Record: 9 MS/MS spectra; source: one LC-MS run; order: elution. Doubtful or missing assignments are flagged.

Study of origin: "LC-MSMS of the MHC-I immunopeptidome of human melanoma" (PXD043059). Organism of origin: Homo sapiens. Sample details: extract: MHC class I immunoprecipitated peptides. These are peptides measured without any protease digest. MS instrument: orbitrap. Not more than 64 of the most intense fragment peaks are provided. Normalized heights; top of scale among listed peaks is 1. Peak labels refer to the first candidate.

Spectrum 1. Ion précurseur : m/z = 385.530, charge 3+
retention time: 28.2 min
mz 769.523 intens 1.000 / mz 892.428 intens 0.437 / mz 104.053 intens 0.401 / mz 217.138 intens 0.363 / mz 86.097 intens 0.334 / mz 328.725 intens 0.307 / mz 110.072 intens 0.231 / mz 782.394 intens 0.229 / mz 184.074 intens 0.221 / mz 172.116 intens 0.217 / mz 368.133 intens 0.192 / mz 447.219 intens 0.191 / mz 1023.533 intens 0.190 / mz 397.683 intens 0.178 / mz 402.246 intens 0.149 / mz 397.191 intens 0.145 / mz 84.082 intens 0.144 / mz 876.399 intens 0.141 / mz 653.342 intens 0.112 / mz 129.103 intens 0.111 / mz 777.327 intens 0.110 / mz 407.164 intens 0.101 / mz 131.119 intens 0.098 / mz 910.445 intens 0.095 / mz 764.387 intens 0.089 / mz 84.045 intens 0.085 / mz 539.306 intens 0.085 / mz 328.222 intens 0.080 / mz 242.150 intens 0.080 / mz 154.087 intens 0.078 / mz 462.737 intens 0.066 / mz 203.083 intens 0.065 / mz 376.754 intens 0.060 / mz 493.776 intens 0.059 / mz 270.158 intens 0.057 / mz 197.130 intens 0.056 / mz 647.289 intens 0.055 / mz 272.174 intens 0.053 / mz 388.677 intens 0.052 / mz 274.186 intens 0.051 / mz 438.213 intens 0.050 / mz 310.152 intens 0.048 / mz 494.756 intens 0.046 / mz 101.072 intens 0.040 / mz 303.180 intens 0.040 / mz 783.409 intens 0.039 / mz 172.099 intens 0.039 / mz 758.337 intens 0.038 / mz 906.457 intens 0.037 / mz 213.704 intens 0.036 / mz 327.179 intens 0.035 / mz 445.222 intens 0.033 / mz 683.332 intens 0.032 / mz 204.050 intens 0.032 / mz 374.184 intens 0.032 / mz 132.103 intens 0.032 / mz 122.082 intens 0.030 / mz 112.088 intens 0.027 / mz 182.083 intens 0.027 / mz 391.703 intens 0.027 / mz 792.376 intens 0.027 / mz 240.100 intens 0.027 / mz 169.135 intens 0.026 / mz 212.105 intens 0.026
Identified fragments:
274.186: y2 +RV
402.246: y3 +Q
539.306: y4 +H
270.158: y4²⁺
653.342: y5 +N
327.179: y5²⁺
782.394: y6 +E
391.703: y6²⁺
910.445: y7 +Q
1023.533: y8 +L
764.387: y6-H2O
892.428: y7-H2O
447.219: y7-NH3²⁺
217.138: a2
242.150: internal-LQ
84.045: immonium E-H2O
86.097: immonium L/I
101.072: immonium Q
104.053: immonium M
110.072: immonium H
112.088: immonium R-NH3
First choice: MLQENHQRV
Reliability: very strong
Close rivals: nothing close
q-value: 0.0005
Species: Homo sapiens
Neutral mass: 1153.568 Da
Order taken from the database: R8-V9

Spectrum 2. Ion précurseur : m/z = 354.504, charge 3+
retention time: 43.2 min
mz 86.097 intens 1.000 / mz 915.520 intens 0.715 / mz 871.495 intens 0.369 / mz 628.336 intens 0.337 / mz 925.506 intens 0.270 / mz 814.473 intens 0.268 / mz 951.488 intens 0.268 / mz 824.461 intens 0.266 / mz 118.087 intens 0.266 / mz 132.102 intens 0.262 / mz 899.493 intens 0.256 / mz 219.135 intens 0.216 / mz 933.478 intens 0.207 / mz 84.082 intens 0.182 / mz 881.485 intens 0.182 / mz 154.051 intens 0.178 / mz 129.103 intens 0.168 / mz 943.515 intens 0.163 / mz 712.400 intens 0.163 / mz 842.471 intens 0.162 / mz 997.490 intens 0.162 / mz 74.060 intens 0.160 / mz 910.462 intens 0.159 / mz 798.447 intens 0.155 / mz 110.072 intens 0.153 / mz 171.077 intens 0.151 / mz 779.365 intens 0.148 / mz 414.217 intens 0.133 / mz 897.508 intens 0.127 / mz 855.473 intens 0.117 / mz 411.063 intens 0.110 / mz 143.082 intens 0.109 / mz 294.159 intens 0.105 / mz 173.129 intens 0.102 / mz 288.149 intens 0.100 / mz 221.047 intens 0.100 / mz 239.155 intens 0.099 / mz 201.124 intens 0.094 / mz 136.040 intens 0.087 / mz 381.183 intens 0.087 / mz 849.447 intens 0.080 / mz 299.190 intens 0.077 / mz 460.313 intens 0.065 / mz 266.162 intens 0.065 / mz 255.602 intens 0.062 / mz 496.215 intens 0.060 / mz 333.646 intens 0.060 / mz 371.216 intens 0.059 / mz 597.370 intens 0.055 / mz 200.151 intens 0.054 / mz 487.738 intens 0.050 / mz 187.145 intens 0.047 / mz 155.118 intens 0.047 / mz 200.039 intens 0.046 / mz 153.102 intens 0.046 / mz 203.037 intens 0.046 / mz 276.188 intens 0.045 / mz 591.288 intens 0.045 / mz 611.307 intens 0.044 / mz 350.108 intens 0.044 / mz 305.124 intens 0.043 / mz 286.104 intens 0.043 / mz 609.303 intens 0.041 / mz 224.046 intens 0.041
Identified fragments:
132.102: y1 +L
219.135: y2 +S
460.313: y4 +KL
597.370: y5 +H
299.190: y5²⁺
712.400: y6 +D
414.217: y7²⁺ +D
487.738: y8²⁺ +M(+15.99)
350.108: b3 +SM(+15.99)D
201.124: y2-H2O
910.462: y8-CH4SO
171.077: b2-CH4SO
286.104: b3-CH4SO
779.365: b7-CH4SO
496.215: internal-DDHK
84.082: immonium K-NH3
86.097: immonium L/I
110.072: immonium H
First choice: SM(+15.99)DDHKLSL
Reliability: very strong
Close rivals: nothing close
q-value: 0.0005
Species: Homo sapiens
Neutral mass: 1060.490 Da
Order taken from the database: K6-L7

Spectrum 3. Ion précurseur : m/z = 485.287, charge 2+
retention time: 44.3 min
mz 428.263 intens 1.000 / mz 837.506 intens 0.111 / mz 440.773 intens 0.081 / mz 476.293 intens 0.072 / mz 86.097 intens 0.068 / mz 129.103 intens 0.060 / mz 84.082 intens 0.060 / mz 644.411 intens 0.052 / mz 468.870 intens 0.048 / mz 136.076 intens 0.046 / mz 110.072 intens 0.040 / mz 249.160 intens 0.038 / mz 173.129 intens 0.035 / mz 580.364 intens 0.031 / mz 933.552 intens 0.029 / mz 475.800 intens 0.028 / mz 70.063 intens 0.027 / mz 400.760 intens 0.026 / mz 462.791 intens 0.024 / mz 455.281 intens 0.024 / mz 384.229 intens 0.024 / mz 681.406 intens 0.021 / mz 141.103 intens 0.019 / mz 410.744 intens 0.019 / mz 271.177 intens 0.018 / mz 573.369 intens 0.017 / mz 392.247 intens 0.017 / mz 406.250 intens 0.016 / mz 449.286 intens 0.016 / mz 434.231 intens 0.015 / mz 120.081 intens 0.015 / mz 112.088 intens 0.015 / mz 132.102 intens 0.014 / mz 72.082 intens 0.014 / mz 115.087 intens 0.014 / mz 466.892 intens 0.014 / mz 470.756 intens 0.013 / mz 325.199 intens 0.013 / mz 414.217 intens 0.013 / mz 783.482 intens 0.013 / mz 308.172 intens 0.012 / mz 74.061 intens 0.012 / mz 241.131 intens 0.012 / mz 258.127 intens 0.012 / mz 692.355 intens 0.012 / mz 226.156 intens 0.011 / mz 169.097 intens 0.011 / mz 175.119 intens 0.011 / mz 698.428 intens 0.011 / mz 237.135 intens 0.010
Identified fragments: nothing assigned
First choice: unknown
Neutral mass: 968.559 Da

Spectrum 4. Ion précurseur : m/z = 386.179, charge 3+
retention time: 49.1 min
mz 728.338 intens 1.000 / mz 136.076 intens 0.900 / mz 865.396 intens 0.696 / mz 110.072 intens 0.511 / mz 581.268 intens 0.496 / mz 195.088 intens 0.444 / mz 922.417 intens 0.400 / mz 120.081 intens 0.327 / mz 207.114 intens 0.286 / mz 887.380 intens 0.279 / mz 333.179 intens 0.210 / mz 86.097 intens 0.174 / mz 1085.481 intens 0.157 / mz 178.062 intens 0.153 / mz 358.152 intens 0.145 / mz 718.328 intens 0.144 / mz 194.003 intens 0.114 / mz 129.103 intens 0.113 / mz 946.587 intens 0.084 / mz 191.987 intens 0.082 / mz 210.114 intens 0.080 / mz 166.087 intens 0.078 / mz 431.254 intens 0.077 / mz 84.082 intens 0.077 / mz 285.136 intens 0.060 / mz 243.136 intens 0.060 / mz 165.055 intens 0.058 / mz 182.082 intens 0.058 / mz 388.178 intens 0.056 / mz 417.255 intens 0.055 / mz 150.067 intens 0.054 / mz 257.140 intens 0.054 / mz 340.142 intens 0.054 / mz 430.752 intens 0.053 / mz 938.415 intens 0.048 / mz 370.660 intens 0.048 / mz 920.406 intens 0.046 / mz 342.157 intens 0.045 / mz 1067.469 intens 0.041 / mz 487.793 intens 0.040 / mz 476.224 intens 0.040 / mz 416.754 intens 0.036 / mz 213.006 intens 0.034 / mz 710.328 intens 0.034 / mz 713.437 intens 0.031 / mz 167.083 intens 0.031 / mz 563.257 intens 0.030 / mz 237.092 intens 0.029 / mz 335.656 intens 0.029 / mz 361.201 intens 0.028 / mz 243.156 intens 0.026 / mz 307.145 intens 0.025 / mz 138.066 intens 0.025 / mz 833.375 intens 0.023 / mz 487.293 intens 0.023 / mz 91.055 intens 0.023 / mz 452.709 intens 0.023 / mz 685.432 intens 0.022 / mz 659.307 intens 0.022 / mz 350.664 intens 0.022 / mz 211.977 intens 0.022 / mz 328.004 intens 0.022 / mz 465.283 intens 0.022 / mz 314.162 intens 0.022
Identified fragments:
166.087: y1 +F
581.268: y5
728.338: y6 +F
865.396: y7 +H
922.417: y8 +G
1085.481: y9 +Y
452.709: b8²⁺
563.257: y5-H2O
710.328: y6-H2O
1067.469: y9-H2O
887.380: b8-NH3
207.114: a2
195.088: internal-GH
257.140: internal-HF-CO
285.136: internal-HF
342.157: internal-GHF
358.152: internal-YGH
361.201: internal-FGR
476.224: internal-FGRD
110.072: immonium H
120.081: immonium F
136.076: immonium Y
First choice: AYGHFGRDSF
Reliability: very strong
Close rivals: nothing close
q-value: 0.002
Species: Homo sapiens
Neutral mass: 1155.515 Da
Order taken from the database: G6-D8

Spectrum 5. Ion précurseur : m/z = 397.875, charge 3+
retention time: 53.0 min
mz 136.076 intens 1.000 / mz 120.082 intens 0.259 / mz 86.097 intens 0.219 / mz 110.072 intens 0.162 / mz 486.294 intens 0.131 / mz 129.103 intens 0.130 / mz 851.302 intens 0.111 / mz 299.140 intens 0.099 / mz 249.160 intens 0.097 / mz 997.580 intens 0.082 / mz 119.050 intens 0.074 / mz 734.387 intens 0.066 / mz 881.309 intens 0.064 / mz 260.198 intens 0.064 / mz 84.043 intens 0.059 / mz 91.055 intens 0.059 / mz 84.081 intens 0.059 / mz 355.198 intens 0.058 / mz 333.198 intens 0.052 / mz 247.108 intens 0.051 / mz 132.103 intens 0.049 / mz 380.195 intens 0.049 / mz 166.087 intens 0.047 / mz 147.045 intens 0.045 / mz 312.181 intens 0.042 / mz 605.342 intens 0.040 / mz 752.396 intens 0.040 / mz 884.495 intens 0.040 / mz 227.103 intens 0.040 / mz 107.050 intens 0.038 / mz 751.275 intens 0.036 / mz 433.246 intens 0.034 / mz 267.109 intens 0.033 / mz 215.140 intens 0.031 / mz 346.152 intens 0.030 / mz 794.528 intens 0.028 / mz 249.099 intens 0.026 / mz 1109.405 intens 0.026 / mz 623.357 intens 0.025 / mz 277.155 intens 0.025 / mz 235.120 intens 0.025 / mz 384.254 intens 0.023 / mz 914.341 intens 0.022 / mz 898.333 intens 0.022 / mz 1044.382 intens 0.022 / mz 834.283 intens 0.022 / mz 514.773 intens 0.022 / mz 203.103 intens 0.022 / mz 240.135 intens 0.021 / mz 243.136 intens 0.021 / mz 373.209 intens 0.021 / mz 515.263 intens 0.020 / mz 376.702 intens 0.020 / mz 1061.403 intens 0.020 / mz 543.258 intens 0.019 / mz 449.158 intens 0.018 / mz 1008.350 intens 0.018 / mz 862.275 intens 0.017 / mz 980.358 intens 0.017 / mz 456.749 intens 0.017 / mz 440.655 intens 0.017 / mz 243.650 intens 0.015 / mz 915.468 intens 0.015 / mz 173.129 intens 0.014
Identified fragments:
132.103: y1 +L
260.198: y2 +K
486.294: y4 +PE
243.650: y4²⁺
623.357: y5 +H
312.181: y5²⁺
752.396: y6 +E
376.702: y6²⁺
433.246: y7²⁺ +L
514.773: y8²⁺ +Y
605.342: y5-H2O
734.387: y6-H2O
299.140: a2
215.140: internal-LE-CO
227.103: internal-PE
235.120: internal-HP
243.136: internal-LE
249.099: internal-EH-H2O
249.160: internal-YL-CO
267.109: internal-EH
277.155: internal-YL
355.198: internal-PEK
380.195: internal-LEH
543.258: internal-YLEH
84.081: immonium K-NH3
86.097: immonium L/I
110.072: immonium H
136.076: immonium Y
First choice: YYLEHPEKL
Reliability: very strong
Close rivals: nothing close
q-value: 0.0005
Species: Homo sapiens
Neutral mass: 1190.603 Da
Order taken from the database: P6-E7

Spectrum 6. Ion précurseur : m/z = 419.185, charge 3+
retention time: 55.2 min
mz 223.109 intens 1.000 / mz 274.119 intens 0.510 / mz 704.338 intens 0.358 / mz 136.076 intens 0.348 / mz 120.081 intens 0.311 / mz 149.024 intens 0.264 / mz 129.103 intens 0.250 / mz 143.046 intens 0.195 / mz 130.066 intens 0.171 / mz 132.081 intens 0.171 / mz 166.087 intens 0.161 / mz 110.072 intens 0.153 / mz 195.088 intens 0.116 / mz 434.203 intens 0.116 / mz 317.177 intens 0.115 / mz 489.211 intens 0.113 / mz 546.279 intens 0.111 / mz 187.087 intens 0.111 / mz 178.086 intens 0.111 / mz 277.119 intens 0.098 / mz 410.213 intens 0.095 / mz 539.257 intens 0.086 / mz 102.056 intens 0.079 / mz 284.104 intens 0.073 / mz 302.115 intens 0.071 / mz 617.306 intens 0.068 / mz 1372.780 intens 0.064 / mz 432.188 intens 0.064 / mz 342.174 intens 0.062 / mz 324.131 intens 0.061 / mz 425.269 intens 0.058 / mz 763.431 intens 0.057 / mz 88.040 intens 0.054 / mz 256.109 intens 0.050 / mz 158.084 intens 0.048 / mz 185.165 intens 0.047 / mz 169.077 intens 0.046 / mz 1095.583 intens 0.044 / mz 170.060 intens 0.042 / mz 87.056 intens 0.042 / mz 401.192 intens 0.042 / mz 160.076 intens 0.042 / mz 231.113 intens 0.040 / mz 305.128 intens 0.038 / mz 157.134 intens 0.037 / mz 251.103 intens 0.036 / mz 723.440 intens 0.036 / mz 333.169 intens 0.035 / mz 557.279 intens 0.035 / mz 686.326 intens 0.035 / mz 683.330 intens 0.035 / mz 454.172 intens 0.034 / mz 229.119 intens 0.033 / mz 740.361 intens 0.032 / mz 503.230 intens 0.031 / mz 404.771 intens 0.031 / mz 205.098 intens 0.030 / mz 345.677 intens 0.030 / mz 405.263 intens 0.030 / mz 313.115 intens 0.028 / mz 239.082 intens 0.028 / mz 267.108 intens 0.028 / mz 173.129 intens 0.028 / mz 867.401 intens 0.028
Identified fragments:
166.087: y1 +F
432.188: y3 +HE
489.211: y4 +G
617.306: y5 +K
704.338: y6 +S
503.230: y8²⁺ +DW
251.103: b2 +SY
277.119: y2-H2O
686.326: y6-H2O
223.109: a2
195.088: internal-GH
256.109: internal-WS-H2O
267.108: internal-HE
274.119: internal-WS
302.115: internal-DW
324.131: internal-GHE
410.213: internal-SKGH
88.040: immonium D
102.056: immonium E
110.072: immonium H
120.081: immonium F
136.076: immonium Y
First choice: SYDWSKGHEF
Reliability: very strong
Close rivals: nothing close
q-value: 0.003
Species: Homo sapiens
Neutral mass: 1254.533 Da
Order taken from the database: S1-Y2, D3-W4, H8-E9

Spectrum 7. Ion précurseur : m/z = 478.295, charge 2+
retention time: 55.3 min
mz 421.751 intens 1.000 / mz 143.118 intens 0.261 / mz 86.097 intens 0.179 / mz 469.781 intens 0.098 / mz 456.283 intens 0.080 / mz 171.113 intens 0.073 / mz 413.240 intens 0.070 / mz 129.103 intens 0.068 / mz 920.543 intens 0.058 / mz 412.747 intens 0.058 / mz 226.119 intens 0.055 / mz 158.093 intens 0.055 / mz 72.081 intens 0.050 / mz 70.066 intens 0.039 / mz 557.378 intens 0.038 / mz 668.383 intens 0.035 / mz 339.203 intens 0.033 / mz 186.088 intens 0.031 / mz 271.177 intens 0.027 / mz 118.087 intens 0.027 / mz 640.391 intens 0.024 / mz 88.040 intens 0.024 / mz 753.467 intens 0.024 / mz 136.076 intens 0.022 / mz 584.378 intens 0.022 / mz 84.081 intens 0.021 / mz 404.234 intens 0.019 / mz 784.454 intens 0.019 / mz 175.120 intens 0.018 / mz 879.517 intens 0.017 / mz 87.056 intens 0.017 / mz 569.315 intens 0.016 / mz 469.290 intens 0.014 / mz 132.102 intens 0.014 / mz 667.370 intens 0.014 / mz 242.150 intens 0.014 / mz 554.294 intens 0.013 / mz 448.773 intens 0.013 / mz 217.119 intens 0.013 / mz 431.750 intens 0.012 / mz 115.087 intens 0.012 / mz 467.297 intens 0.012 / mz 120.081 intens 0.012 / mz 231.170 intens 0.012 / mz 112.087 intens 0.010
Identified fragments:
132.102: y1 +L
557.378: y5
186.088: b2 +NA
569.315: b6
668.383: b7 +V
412.747: b8²⁺ +R
271.177: y2-NH3
753.467: y7-NH3
404.234: b8-NH3²⁺
87.056: a1
158.093: a2
640.391: a7
469.290: p-H2O²⁺
469.781: p-NH3²⁺
72.081: immonium V
86.097: immonium L/I
112.087: immonium R-NH3
First choice: NAGRGLVRL
Reliability: very strong
Close rivals: nothing close
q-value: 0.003
Species: Homo sapiens
Neutral mass: 954.575 Da
Order taken from the database: N1-A2, G3-R4, G5-L6

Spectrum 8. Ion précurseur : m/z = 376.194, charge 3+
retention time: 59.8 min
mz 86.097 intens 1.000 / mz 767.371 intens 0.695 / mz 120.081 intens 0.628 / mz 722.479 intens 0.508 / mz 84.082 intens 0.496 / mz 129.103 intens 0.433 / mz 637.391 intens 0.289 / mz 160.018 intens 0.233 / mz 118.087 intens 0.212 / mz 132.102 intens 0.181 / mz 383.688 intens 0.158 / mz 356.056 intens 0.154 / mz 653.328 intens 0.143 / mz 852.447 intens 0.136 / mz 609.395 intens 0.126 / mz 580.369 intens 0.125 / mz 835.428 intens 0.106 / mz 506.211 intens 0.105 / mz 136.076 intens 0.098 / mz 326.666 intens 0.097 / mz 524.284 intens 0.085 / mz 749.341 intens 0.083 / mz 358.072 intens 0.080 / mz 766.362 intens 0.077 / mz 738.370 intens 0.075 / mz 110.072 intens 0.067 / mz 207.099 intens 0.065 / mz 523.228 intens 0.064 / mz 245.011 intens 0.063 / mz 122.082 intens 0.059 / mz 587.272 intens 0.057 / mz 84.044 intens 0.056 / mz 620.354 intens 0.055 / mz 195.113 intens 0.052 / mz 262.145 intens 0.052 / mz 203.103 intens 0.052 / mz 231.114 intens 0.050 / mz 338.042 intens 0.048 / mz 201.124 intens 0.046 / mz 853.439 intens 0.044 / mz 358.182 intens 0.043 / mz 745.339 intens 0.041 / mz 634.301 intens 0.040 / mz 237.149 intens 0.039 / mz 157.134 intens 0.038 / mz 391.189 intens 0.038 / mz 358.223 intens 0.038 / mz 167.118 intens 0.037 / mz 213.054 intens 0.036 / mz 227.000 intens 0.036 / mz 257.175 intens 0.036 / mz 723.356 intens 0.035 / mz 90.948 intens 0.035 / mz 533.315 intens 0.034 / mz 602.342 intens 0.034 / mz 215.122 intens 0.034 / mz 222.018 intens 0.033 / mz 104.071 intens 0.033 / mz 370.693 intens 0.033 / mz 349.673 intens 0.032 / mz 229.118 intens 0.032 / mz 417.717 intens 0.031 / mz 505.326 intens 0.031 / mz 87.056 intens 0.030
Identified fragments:
118.087: y1 +V
391.189: b3 +KMM
506.211: b4 +D
634.301: b5 +K
358.182: b6-H2O²⁺
84.044: immonium E-H2O
84.082: immonium K-NH3
120.081: immonium F
First choice: KMMDKVEFV
Reliability: strong
Close rivals: nothing close
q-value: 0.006
Species: Homo sapiens
Neutral mass: 1125.560 Da
Order taken from the database: K1-M3, V6-F8

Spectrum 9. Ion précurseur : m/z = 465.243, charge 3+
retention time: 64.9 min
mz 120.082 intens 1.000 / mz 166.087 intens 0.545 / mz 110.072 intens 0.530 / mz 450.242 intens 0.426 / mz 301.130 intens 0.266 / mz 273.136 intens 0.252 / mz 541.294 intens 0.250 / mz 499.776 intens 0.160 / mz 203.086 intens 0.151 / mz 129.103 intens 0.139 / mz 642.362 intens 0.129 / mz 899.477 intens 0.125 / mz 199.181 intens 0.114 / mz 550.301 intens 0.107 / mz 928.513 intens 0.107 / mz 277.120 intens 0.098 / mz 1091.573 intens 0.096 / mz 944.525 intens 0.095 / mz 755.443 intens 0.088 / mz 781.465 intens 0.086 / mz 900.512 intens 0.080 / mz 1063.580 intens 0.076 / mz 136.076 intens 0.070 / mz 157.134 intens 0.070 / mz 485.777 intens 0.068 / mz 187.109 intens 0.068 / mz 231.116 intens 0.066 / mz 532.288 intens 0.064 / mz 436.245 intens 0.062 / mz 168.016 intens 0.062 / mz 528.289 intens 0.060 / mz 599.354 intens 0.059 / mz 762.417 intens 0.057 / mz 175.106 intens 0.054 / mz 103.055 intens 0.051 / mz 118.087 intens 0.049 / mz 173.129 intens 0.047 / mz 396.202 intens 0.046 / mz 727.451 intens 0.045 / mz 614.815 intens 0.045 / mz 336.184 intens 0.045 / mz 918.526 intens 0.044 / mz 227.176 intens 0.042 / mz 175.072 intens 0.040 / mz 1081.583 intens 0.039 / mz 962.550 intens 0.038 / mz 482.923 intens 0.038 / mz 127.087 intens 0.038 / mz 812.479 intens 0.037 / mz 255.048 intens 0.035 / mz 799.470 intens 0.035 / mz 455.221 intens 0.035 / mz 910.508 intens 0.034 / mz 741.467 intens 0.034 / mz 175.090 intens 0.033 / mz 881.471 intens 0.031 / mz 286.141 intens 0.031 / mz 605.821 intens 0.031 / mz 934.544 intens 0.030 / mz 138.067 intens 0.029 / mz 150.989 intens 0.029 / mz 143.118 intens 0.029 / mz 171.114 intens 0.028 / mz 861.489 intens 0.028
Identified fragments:
166.087: y1 +F
301.130: b2 +HY
336.184: b5²⁺ +LTR
899.477: b7 +VE
450.242: b7²⁺
499.776: b8²⁺ +V
550.301: b9²⁺ +T
614.815: b10²⁺ +E
277.120: y2-H2O
396.202: b3-H2O
881.471: b7-H2O
1081.583: b9-H2O
541.294: b9-H2O²⁺
605.821: b10-H2O²⁺
273.136: a2
110.072: immonium H
120.082: immonium F
136.076: immonium Y
First choice: HYLTRVEVTEF
Reliability: very strong
Close rivals: nothing close
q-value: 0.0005
Species: Homo sapiens
Neutral mass: 1392.707 Da
Order taken from the database: H1-Y2, L3-R5, V6-E7